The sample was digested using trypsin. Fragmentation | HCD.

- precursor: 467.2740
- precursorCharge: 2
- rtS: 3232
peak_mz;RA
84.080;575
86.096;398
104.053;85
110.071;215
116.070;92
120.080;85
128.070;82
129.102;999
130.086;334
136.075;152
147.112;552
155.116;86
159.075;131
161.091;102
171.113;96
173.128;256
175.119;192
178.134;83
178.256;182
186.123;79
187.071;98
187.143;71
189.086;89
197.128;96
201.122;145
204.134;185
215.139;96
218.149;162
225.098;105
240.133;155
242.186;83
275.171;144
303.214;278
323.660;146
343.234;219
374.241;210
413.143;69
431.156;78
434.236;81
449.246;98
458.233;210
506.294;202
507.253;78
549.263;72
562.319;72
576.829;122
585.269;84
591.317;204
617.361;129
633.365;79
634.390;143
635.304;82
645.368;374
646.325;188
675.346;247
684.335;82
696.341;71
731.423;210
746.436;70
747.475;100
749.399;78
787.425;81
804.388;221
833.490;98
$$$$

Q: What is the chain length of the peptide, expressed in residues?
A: The peptide has 8 residues.

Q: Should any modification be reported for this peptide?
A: No modification to report.

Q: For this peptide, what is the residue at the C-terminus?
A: The residue is lysine (K).

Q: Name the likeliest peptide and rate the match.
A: GEIKYPVK
Confidence in the match: 98%

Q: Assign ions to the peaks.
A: y1 +K (147.11), y3 +PV (343.23), y4 +Y (506.29), y5 +K (634.39), y6 +I (747.48), y6²⁺ (374.24), b2 +GE (187.07), b5 +IKY (591.32), b7 +PV (787.43), y1-H2O (129.10), y1-NH3 (130.09), y5-NH3 (617.36), a2 (159.08), K-NH3 immonium (84.08), L/I immonium (86.10), Y immonium (136.08)

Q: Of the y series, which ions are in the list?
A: y1, y3, y4, y5 and y6.

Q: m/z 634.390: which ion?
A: Peak at m/z 634.390, assigned y5: the last 5 residues (KYPVK), charge 1+.

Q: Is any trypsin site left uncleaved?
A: The chain stayed uncut after K4, which makes 1.

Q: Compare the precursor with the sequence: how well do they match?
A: Using the theoretical m/z of 467.2738, one obtains an error of +0.4 ppm.